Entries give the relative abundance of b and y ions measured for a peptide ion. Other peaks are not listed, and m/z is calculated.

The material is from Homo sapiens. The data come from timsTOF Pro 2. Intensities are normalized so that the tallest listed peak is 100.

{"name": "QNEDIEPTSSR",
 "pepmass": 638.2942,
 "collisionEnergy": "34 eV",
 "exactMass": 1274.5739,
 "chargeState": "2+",
 "mz": [349.183, 487.178, 547.283, 600.262, 676.326, 729.305, 789.410, 904.437, 1033.480, 1101.469, 1147.523],
 "rel_int": [100, 61, 65, 47, 72, 43, 49, 87, 49, 28, 43],
 "ion": ["y3", "b4", "y5", "b5", "y6", "b6", "y7", "y8", "y9", "b10", "y10"]}

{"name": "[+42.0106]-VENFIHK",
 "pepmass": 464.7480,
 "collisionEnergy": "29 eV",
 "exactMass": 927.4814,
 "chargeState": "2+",
 "mz": [271.129, 284.172, 385.172, 397.256, 532.240, 544.324, 645.324, 658.367, 782.383],
 "rel_int": [69, 100, 46, 48, 51, 97, 42, 75, 43],
 "ion": ["b2", "y2", "b3", "y3", "b4", "y4", "b5", "y5", "b6"]}

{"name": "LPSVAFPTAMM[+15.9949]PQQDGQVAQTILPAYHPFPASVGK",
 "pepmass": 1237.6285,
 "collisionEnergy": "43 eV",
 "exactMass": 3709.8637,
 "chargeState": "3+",
 "mz": [397.245, 558.325, 615.350, 712.403, 802.446, 1015.528, 1041.062, 1162.563, 1270.658, 1383.742],
 "rel_int": [100, 70, 55, 52, 12, 55, 56, 38, 47, 26],
 "ion": ["b4", "y6", "b6", "b7", "y8", "b10", "y20++", "b11", "y12", "y13"]}

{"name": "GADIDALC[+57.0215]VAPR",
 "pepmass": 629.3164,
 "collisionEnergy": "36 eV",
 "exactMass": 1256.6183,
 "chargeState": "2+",
 "mz": [244.093, 272.172, 343.209, 442.277, 472.204, 543.241, 602.308, 656.325, 715.392, 786.429, 901.456, 915.424, 1014.540, 1129.567],
 "rel_int": [48, 52, 33, 34, 22, 35, 100, 31, 35, 67, 75, 44, 35, 31],
 "ion": ["b3", "y2", "y3", "y4", "b5", "b6", "y5", "b7", "y6", "y7", "y8", "b9", "y9", "y10"]}

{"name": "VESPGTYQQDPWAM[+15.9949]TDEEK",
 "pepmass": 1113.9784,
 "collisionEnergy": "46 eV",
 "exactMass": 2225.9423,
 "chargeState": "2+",
 "mz": [470.225, 571.272, 621.273, 734.336, 768.308, 839.345, 862.394, 990.453, 1105.480, 1122.477],
 "rel_int": [100, 56, 76, 53, 82, 78, 51, 47, 66, 85],
 "ion": ["b5", "b6", "y5", "b7", "y6", "y7", "b8", "b9", "b10", "y9"]}

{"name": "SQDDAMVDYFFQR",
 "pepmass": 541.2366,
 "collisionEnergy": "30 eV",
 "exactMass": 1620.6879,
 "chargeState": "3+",
 "mz": [303.178, 446.152, 450.246, 517.189, 597.314, 648.229, 747.298, 760.378, 862.325, 875.405, 974.473, 1105.514],
 "rel_int": [57, 40, 100, 50, 86, 36, 31, 53, 50, 51, 59, 50],
 "ion": ["y2", "b4", "y3", "b5", "y4", "b6", "b7", "y5", "b8", "y6", "y7", "y8"]}

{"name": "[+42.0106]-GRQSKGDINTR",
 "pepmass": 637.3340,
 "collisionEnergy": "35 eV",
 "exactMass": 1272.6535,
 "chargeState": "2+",
 "mz": [276.167, 390.210, 503.294, 618.321, 675.342, 803.437, 1099.549],
 "rel_int": [62, 92, 100, 47, 97, 42, 21],
 "ion": ["y2", "y3", "y4", "y5", "y6", "y7", "b10"]}

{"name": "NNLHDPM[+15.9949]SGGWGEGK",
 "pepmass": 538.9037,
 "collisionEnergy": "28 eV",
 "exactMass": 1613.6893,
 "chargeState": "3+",
 "mz": [342.177, 390.198, 479.236, 511.224, 576.278, 594.263, 633.299, 637.267, 690.321, 691.316, 750.830, 777.353, 1021.441, 1136.468],
 "rel_int": [22, 29, 19, 41, 22, 23, 26, 33, 100, 27, 25, 26, 32, 13],
 "ion": ["b3", "y4", "b4", "y10++", "y5", "b5", "y6", "y12++", "y7", "b6", "y14++", "y8", "y10", "y11"]}

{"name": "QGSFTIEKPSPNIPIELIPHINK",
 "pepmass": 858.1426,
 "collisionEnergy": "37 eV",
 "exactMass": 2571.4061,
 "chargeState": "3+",
 "mz": [261.156, 521.235, 587.353, 608.352, 700.364, 721.436, 749.443, 763.362, 805.433, 834.520, 841.485, 869.954, 891.457, 926.496, 963.562, 983.038, 1026.596, 1076.646, 1077.120, 1156.636, 1173.699, 1399.722],
 "rel_int": [71, 39, 100, 80, 49, 93, 71, 57, 59, 56, 61, 70, 35, 72, 47, 54, 58, 62, 86, 67, 42, 53],
 "ion": ["y2", "b5", "y10++", "y5", "b13++", "y6", "y13++", "b7", "b15++", "y7", "y15++", "b16++", "b8", "b17++", "y8", "b18++", "y18++", "y9", "y19++", "b21++", "y10", "b13"]}

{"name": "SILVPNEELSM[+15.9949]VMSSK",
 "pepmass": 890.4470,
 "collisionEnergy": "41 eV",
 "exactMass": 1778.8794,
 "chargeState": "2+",
 "mz": [314.207, 413.276, 785.353, 898.437, 1367.618],
 "rel_int": [100, 75, 41, 57, 89],
 "ion": ["b3", "b4", "y7", "y8", "y12"]}